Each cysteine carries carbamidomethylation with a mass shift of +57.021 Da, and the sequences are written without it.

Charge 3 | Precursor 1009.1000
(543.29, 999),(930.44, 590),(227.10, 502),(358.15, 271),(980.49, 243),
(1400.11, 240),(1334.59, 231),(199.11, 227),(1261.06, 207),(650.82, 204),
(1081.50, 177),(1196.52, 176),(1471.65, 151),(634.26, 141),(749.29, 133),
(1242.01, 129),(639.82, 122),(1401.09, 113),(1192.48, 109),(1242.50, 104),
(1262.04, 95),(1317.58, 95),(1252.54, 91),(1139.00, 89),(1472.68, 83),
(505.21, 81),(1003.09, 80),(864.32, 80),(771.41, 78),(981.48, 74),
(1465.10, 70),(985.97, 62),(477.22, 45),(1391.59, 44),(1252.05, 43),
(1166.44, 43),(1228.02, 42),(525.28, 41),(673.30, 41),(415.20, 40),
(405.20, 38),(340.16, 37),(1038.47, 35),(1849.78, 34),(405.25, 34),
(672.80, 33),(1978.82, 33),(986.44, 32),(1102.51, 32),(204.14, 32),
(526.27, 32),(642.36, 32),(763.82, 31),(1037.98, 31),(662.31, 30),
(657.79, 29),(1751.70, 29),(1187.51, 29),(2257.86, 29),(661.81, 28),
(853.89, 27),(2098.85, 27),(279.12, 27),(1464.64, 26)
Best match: PEMFEDDSSQPGPHPNASSEDEVPGGQGK
Assignment confidence: strong, 90%
Alternatives: nothing close
Mods: none | Chemical formula: C125H185N35O51S | Explained intensity: 71% | Source protein: Retinoic acid receptor gamma (RARG, P13631) | Organism: Homo sapiens | Neutral mass: 3024.278 Da | Order not shown by the fragments: S9-Q10, P11-S18, S19-D21, P24-Q27, G28-K29
Annotated peaks: 204.14 (y2), 543.29 (y6), 642.36 (y7), 771.41 (y8), 1102.51 (y11), 930.44 (y19²⁺), 1037.98 (y21²⁺), 1081.50 (y22²⁺), 1139.00 (y23²⁺), 1196.52 (y24²⁺), 1261.06 (y25²⁺), 1334.59 (y26²⁺), 1400.11 (y27²⁺), 1464.64 (y28²⁺), 227.10 (b2), 358.15 (b3), 505.21 (b4), 634.26 (b5), 749.29 (b6), 864.32 (b7), 1166.44 (b10), 1192.48 (b22²⁺), 1242.01 (b23²⁺), 526.27 (y6-NH3), 1187.51 (y24-H2O²⁺), 1252.05 (y25-H2O²⁺), 1252.54 (y25-NH3²⁺), 1391.59 (y27-NH3²⁺), 199.11 (a2), 477.22 (a4), 1003.09 (parent-H2O³⁺), 279.12 (int. MF), 340.16 (int. PGGQ)

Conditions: Material from Homo sapiens was analysed. Fragmentation used: HCD.